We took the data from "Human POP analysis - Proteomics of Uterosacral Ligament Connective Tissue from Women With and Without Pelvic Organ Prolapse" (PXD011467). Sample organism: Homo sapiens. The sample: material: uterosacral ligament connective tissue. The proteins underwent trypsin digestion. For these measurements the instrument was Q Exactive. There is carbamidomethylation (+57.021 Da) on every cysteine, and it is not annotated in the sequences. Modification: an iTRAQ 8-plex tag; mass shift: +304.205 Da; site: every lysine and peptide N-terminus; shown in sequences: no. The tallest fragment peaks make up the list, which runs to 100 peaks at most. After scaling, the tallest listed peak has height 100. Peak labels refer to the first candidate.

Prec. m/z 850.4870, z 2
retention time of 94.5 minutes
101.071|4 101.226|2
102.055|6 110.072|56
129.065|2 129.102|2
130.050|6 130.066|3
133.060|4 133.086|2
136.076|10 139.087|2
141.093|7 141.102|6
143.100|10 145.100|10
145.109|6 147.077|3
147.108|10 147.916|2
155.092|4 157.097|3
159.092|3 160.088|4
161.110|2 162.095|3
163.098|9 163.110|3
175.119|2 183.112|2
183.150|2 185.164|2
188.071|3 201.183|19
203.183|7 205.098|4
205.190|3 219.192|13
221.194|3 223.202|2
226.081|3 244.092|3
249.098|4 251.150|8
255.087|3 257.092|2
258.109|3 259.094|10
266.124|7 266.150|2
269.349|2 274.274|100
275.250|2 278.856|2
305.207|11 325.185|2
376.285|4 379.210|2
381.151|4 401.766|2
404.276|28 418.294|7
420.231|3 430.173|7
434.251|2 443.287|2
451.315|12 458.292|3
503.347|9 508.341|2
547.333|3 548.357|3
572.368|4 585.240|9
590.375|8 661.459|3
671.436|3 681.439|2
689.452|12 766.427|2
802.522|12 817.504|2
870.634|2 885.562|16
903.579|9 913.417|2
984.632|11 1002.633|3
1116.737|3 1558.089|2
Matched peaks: [(205.10, "y1 +W"), (585.24, "y4 +HQD"), (404.28, "b1 +V"), (503.35, "b2 +V"), (590.38, "b3 +S"), (689.45, "b4 +V"), (802.52, "b5 +L"), (903.58, "b6 +T"), (1002.63, "b7 +V"), (430.17, "y3-H2O"), (572.37, "b3-H2O"), (671.44, "b4-H2O"), (885.56, "b6-H2O"), (984.63, "b7-H2O"), (376.29, "a1"), (379.21, "LHQ internal"), (381.15, "HQD internal"), (101.07, "Imm-Q"), (110.07, "Imm-H"), (159.09, "Imm-W")]
What it could be:
1. VVSVLTVLHQDW (almost certain)
Formula: C72[13C]7H126N19[15N]O21; Theoretical neutral mass: 1698.9612 Da; Backbone bonds with an ion: 9 of 11; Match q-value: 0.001; Precursor neutral mass: 1698.959 Da; Specificity: one end was not made by the enzyme